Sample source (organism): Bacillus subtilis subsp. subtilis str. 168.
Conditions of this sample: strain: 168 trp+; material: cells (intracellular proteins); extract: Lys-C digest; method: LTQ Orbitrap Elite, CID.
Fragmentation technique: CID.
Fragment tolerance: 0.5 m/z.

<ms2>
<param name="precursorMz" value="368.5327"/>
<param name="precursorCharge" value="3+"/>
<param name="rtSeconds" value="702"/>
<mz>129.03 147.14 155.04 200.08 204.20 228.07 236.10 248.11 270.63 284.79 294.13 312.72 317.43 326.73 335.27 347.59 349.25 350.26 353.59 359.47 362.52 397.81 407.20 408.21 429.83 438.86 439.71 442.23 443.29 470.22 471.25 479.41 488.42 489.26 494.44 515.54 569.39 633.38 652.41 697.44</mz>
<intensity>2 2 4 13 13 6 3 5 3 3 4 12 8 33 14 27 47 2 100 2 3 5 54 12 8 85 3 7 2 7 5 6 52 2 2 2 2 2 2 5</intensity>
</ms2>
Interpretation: [Carbamidomethyl]-AVRSPEPYK
Conf.: 80%
Neutral mass: 1102.576 Da
Assigned peaks:
mz,ion
438.86,y7^2
407.20,y3
488.42,y8^2
349.25,b6^2
200.08,a2
204.20,y3^2
408.21,y3 13C
317.43,y5^2
228.07,b2
697.44,b6
397.81,b7^2
236.10,b4^2
284.79,b5^2
633.38,y5
129.03,b1
147.14,y1